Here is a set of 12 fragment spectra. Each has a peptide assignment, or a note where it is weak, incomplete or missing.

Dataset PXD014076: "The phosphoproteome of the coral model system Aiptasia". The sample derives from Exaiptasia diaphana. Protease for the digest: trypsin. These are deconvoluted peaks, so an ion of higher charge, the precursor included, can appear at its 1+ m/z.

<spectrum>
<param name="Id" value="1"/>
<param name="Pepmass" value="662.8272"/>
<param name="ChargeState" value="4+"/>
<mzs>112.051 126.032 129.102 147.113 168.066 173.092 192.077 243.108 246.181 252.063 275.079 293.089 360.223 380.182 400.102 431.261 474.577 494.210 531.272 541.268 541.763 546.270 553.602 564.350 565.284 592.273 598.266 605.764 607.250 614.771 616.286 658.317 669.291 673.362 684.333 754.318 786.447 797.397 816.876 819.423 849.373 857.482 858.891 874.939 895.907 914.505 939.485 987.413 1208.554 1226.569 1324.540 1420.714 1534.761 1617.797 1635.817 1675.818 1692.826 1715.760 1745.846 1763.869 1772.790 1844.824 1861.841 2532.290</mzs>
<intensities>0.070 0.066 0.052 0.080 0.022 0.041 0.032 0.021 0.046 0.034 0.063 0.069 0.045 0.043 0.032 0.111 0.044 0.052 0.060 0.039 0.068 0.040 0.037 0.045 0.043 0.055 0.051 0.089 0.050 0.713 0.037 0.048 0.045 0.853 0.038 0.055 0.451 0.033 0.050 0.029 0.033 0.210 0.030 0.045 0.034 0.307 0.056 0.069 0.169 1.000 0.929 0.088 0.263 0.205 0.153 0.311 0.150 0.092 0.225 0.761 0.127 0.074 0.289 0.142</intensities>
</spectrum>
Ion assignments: 147.113 (y1), 246.181 (y2), 360.223 (y3), 431.261 (y4), 673.362 (y6), 786.447 (y7), 857.482 (y8), 914.505 (y9), 816.876 (b14 2+), 895.907 (b16 2+), 1861.841 (b17), 129.102 (y1-H2O), 669.291 (b6-H3PO4), 797.397 (b7-H3PO4), 1420.714 (b13-H3PO4), 1534.761 (b14-H3PO4), 1635.817 (b15-H3PO4), 1715.760 (b15-H2O), 1692.826 (b16-H3PO4), 1772.790 (b16-H2O), 1763.869 (b17-H3PO4), 1844.824 (b17-NH3), 658.317 (precursor-NH3 4+), 243.108 (int. NQ)
Peptide matches:
- NS[Phospho]REEAKPKPSVDNTGAINQANVK as its M+1 isotope (0.95)
Molecular formula: C106H180N35O42P
Share of listed intensity explained: 46%
Source protein: WD repeat-containing protein 47-like (A0A913WZ23)
Residues: 721-744

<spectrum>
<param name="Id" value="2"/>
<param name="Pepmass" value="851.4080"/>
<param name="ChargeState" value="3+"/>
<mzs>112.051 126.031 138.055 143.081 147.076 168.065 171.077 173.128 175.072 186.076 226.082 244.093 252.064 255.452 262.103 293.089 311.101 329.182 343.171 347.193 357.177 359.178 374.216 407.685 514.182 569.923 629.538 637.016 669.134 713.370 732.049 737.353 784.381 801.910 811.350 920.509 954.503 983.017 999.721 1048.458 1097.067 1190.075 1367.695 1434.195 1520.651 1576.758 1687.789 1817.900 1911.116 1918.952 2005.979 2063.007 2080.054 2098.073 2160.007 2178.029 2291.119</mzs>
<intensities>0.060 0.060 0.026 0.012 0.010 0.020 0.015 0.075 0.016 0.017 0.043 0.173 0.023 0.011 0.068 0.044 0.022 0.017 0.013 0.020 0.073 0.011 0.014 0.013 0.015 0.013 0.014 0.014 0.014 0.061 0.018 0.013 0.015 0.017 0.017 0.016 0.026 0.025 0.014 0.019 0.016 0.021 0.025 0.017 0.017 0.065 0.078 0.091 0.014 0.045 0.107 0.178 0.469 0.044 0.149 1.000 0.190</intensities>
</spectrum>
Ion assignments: 374.216 (y3), 713.370 (y6), 1048.458 (y9), 1576.758 (y14), 1817.900 (y16), 1918.952 (y17), 2005.979 (y18), 2063.007 (y19), 2178.029 (y20), 2291.119 (y21), 175.072 (b2), 262.103 (b3), 1687.789 (y15-NH3), 954.503 (y18-H3PO4 2+), 983.017 (y19-H3PO4 2+), 2080.054 (y20-H3PO4), 2160.007 (y20-H2O), 1097.067 (y21-H3PO4 2+), 244.093 (b3-H2O), 357.177 (b4-H2O), 147.076 (a2), 329.182 (int. LQS)
Peptide matches:
- SSSIN[Deamidated]GSTLQSSVVRPAS[Phospho]PQNAQR (0.90)
Molecular formula: C100H171N34O42P
Error: -0.2 ppm
Share of listed intensity explained: 78%
Source protein: RING-type domain-containing protein (A0A913YBC1)
Residues: 349-372

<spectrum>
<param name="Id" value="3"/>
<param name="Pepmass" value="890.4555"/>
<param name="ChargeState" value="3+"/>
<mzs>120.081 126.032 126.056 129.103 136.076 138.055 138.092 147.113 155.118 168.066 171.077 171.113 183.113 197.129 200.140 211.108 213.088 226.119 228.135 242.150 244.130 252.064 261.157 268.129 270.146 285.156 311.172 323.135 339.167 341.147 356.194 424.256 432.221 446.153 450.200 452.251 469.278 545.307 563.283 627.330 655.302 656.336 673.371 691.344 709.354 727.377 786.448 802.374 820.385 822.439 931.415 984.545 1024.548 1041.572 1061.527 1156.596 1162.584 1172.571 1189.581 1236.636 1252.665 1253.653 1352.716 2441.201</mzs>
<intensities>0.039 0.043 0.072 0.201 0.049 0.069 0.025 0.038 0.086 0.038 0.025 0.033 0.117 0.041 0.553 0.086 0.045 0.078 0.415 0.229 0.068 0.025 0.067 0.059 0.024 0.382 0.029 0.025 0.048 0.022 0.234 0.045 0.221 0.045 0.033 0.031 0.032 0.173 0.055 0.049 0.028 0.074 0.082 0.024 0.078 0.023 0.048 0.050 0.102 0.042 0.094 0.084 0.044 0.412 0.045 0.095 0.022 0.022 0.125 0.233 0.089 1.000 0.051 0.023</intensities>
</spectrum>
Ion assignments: 147.113 (y1), 261.157 (y2), 432.221 (y4), 545.307 (y5), 673.371 (y6), 786.448 (y7), 984.545 (y9), 1041.572 (y10), 1156.596 (y11), 1253.653 (y12), 627.330 (y12 2+), 1352.716 (y13), 228.135 (b2), 285.156 (b3), 356.194 (b4), 469.278 (b5), 129.103 (y1-H2O), 244.130 (y2-NH3), 656.336 (y6-NH3), 1024.548 (y10-NH3), 211.108 (b2-NH3), 268.129 (b3-NH3), 339.167 (b4-NH3), 452.251 (b5-NH3), 727.377 (b7-NH3), 200.140 (a2), 171.113 (int. LG), 197.129 (int. VP), 213.088 (int. PN[Deamidated]), 242.150 (int. LQ), 446.153 (int. TNDD), 120.081 (immonium F)
Peptide matches:
- NLGALQFTNDDKVPN[Deamidated]GPTLQIGNNK (0.99)
Molecular formula: C115H185N33O40
Error: -0.4 ppm
Share of listed intensity explained: 73%

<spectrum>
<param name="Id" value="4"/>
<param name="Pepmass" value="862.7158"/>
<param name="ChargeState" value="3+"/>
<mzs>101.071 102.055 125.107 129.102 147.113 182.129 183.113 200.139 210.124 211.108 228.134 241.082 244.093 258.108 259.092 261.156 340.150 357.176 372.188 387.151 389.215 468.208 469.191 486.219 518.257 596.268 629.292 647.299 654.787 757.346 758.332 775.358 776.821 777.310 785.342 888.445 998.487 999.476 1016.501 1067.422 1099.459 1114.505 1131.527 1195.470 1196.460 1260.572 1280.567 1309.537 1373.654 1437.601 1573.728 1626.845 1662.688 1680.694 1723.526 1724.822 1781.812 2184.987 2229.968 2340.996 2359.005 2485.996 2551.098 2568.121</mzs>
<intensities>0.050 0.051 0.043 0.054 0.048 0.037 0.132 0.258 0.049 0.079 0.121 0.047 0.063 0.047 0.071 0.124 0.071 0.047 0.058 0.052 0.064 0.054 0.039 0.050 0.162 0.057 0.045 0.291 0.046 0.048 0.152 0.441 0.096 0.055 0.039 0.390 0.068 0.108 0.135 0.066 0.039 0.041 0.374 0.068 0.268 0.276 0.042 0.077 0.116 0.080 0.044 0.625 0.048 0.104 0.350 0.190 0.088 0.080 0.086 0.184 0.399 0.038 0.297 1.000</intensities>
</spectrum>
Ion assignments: 147.113 (y1), 389.215 (y7 2+), 757.346 (y13 2+), 2229.968 (y20), 357.176 (b3), 785.342 (b7), 129.102 (y1-H2O), 340.150 (b3-NH3), 468.208 (b4-NH3), 596.268 (b5-NH3), 101.071 (a1), 102.055 (immonium E)
Peptide matches:
- QIDQQGDNSSRDLQEGMLIEGSK, carrying a calcium ion in place of two protons (+37.947 Da) at an undetermined site (0.30)

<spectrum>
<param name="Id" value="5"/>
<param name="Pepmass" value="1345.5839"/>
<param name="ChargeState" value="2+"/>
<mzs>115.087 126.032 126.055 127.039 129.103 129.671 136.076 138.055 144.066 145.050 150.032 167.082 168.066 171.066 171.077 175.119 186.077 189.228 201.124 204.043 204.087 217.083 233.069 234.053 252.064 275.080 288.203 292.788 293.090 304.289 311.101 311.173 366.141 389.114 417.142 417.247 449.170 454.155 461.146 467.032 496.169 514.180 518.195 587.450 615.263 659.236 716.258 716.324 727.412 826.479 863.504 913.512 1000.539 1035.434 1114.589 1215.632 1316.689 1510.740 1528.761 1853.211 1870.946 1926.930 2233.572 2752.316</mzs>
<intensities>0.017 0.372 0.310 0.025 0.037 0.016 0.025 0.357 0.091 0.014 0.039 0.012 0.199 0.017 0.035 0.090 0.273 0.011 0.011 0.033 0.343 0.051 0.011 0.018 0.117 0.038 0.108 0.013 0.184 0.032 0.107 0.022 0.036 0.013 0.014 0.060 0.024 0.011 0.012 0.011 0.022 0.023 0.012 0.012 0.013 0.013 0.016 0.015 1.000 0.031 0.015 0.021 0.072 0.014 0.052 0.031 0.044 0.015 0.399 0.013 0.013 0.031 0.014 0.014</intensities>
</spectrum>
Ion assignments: 175.119 (y1), 288.203 (y2), 417.247 (y3), 727.412 (y6), 826.479 (y7), 913.512 (y8), 1000.539 (y9), 1114.589 (y10), 1215.632 (y11), 1316.689 (y12), 1528.761 (y14), 217.083 (b2), 449.170 (b4), 1510.740 (y14-H2O), 1926.930 (y18-H3PO4), 518.195 (b5-H2O), 311.173 (int. VPN)
Peptide matches:
- TDMTSESLS[Phospho]EPDTTNSSVPNVEIR as its M+1 isotope (0.45)
- TDMTSES[Phospho]LSEPDTTNSSVPNVEIR as its M+1 isotope (0.40)
- TDMTS[Phospho]ESLSEPDTTNSSVPNVEIR as its M+1 isotope (0.10)
Positional isomers that this scan does not fully resolve.

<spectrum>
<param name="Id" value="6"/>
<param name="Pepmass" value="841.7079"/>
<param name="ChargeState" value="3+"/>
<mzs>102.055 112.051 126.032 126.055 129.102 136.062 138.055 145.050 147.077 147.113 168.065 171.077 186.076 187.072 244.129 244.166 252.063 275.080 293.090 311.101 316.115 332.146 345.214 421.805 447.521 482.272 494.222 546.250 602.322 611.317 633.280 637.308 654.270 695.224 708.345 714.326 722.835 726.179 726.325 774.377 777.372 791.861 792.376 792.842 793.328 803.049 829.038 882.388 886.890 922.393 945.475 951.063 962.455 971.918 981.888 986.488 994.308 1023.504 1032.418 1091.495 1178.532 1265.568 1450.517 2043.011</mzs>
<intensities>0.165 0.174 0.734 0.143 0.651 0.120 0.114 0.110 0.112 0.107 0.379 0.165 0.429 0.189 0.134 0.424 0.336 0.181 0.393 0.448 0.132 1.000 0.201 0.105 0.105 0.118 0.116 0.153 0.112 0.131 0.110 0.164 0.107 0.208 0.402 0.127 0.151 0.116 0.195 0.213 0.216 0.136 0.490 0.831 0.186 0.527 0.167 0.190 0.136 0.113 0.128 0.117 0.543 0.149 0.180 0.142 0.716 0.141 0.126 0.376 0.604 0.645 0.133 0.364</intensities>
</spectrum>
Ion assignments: 147.113 (y1), 244.166 (y2), 345.214 (y3), 482.272 (y4), 611.317 (y5), 774.377 (y6), 962.455 (y8), 1091.495 (y9), 546.250 (y9 2+), 1178.532 (y10), 1265.568 (y11), 633.280 (y11 2+), 726.325 (y13 2+), 637.308 (b5), 708.345 (b6), 129.102 (y1-H2O), 777.372 (b7-H2O), 102.055 (immonium E)
Peptide matches:
- RSS[Phospho]LLASTSSGESSESTYEHTPK as its M+2 isotope (0.55)
- RS[Phospho]SLLASTSSGESSESTYEHTPK as its M+2 isotope (0.45)
Positional isomers that this scan does not fully resolve.
Source protein: C2 domain-containing protein (A0A913Y6S1)
Residues: 134-156

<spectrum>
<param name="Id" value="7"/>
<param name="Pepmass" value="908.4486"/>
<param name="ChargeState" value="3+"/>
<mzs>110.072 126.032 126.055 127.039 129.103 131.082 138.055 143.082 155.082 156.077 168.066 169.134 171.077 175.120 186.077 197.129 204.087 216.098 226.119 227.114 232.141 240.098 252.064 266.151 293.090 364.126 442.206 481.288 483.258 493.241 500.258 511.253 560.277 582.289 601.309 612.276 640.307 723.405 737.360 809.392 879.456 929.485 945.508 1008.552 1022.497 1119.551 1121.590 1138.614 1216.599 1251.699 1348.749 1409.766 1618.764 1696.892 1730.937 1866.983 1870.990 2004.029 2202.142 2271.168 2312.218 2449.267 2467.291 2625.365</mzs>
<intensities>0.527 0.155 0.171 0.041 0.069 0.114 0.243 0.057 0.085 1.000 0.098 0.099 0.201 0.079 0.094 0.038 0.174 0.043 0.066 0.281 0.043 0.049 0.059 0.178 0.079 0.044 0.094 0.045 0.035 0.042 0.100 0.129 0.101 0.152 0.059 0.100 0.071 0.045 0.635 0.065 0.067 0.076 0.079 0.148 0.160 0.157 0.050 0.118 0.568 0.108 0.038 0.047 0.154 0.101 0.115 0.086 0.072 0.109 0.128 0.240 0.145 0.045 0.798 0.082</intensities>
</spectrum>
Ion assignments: 175.120 (y1), 879.456 (y9), 612.276 (y12 2+), 809.392 (y16 2+), 216.098 (b2)
Peptide matches:
- SQVLDRPKT[Phospho]PPSIDNDSSSLSGVSR as its M+1 isotope (0.20)
- S[Phospho]QVLDRPKTPPSIDNDSSSLSGVSR as its M+1 isotope (0.10)
Positional isomers that this scan does not fully resolve.

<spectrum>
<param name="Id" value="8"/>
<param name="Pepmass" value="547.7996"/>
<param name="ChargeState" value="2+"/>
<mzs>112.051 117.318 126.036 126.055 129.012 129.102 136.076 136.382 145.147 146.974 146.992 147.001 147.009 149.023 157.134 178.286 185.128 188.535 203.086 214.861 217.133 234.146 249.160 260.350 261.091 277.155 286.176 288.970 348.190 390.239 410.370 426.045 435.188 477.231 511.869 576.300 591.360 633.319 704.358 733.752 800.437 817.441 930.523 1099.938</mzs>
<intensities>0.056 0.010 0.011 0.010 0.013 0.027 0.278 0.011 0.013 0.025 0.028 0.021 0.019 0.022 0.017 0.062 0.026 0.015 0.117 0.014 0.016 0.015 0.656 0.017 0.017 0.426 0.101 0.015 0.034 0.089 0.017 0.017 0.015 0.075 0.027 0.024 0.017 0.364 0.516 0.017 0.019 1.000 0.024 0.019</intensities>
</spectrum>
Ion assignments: 234.146 (y2), 348.190 (y3), 704.358 (y6), 817.441 (y7), 930.523 (y8), 277.155 (b2), 390.239 (b3), 129.102 (y1-H2O), 249.160 (a2), 136.076 (immonium Y)
Peptide matches:
- YLLELNNSK as its M+1 isotope (0.98)
Molecular formula: C49H80N12O16
Share of listed intensity explained: 71%
Source protein: Protein FAM184A/B N-terminal domain-containing protein (A0A913XP85)
Residues: 461-469

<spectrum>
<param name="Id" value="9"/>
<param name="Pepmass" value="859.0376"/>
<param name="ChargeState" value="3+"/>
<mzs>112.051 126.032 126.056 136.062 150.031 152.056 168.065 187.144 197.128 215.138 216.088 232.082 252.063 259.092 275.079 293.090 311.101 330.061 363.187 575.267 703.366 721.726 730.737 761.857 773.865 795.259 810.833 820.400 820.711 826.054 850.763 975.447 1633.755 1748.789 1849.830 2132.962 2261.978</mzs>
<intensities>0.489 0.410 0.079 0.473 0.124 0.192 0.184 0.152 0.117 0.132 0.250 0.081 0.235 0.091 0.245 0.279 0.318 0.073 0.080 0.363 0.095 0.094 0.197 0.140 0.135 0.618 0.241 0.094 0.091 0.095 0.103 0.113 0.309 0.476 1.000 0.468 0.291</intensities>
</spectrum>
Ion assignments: 363.187 (y3), 575.267 (y5), 703.366 (y6), 773.865 (y14 2+), 1633.755 (y15), 1748.789 (y16), 1849.830 (y17), 215.138 (b2), 2132.962 (y20-H3PO4), 2261.978 (y21-H3PO4), 197.128 (b2-H2O), 187.144 (a2)
Peptide matches:
- LTEDS[Phospho]VTDSGAEQEDTLKPDSEK as its M+1 isotope (0.70)
- LT[Phospho]EDSVTDSGAEQEDTLKPDSEK as its M+1 isotope (0.10)
Positional isomers that this scan does not fully resolve.
Source protein: Palmitoyltransferase (A0A913X0A1)
Residues: 351-373

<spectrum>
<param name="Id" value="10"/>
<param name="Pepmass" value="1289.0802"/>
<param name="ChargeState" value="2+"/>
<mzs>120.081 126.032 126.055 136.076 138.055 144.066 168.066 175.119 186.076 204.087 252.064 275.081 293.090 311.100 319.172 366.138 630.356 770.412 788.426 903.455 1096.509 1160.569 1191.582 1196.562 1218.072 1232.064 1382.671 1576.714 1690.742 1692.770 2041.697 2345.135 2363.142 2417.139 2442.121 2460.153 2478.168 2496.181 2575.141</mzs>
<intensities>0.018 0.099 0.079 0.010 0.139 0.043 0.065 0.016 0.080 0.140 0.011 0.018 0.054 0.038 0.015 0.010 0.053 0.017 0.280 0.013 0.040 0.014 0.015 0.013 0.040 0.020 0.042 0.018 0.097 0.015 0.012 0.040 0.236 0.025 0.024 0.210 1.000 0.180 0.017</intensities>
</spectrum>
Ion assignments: 175.119 (y1), 319.172 (y3), 630.356 (y6), 788.426 (y8), 903.455 (y9), 1382.671 (y13), 770.412 (y8-H2O), 1160.569 (y11-H2O), 2363.142 (y22-H3PO4), 1096.509 (b10-H3PO4), 1690.742 (b15-H3PO4), 120.081 (immonium F), 136.076 (immonium Y)
Peptide matches:
- DSGIFSTRYS[Phospho]GFFQDGTPLTGSR as its M+1 isotope (0.40)
- DS[Phospho]GIFSTRYSGFFQDGTPLTGSR as its M+1 isotope (0.20)
- DSGIFS[Phospho]TRYSGFFQDGTPLTGSR as its M+1 isotope (0.20)
- DSGIFST[Phospho]RYSGFFQDGTPLTGSR as its M+1 isotope (0.15)
Positional isomers that this scan does not fully resolve.

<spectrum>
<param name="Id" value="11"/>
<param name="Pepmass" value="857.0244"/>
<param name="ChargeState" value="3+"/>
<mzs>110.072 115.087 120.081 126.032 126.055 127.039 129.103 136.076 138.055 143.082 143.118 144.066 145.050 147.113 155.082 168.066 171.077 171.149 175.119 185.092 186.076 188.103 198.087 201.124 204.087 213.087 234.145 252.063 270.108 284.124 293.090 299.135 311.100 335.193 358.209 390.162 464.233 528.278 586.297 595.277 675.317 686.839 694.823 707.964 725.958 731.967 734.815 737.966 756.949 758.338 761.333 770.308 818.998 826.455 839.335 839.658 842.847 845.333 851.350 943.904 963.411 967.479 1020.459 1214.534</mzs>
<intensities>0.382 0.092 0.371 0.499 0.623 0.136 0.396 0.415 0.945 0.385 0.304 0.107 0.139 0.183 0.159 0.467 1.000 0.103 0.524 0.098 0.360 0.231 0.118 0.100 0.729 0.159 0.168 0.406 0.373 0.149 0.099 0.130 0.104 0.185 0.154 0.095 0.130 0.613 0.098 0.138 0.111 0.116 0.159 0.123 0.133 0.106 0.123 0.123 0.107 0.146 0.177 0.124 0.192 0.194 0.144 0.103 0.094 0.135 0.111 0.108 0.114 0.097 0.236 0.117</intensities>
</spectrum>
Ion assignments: 147.113 (y1), 234.145 (y2), 335.193 (y3), 464.233 (y4), 595.277 (y5), 758.338 (y6), 1020.459 (y8), 1214.534 (y10), 761.333 (y13 2+), 390.162 (b4), 129.103 (y1-H2O), 110.072 (immonium H), 136.076 (immonium Y)
Peptide matches:
- SSNTGPDGDNTSGYGHYVYMETSK as its M+2 isotope (0.60)
- SSNTGPDGDN[Deamidated]TSGYGHYVYMETSK as its M+1 isotope (0.20)
- SSN[Deamidated]TGPDGDNTSGYGHYVYMETSK as its M+1 isotope (0.05)
A deamidated peptide is hard to tell from a heavier isotope of the unmodified one.
Source protein: MAM domain-containing protein (A0A913X1W9)
Residues: 24-47

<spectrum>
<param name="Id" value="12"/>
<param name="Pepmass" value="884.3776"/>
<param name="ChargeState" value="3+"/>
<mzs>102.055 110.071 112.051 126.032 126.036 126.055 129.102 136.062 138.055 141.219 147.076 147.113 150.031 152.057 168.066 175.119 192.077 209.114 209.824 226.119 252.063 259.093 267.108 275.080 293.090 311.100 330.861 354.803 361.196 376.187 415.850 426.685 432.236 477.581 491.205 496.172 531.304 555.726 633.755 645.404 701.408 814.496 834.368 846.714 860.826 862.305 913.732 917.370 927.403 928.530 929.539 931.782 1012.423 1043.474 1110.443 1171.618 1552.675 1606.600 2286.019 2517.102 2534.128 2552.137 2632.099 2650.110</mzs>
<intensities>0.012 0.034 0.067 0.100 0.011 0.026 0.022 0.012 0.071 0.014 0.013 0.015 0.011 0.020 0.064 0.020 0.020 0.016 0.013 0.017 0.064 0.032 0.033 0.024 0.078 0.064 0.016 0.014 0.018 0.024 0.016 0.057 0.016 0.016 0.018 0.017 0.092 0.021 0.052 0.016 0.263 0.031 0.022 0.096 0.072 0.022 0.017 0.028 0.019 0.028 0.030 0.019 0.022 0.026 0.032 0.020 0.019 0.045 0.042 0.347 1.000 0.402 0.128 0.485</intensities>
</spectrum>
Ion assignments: 175.119 (y1), 361.196 (y2), 432.236 (y3), 531.304 (y4), 701.408 (y6), 814.496 (y7), 928.530 (y8), 1171.618 (y10), 267.108 (b2), 426.685 (b7 2+), 491.205 (b8 2+), 1110.443 (b9), 555.726 (b9 2+), 2286.019 (y20-H3PO4), 633.755 (b11-H3PO4 2+), 2650.110 (precursor), 102.055 (immonium E), 110.071 (immonium H), 929.539 (y8 M+1)
Peptide matches:
- HEGQREDEESS[Phospho]DNENIGIVAWR as its M+1 isotope (0.55)
- HEGQREDEES[Phospho]SDNENIGIVAWR as its M+1 isotope (0.45)
Positional isomers that this scan does not fully resolve.
Source protein: Uncharacterized protein (A0A913XSG7)
Residues: 359-380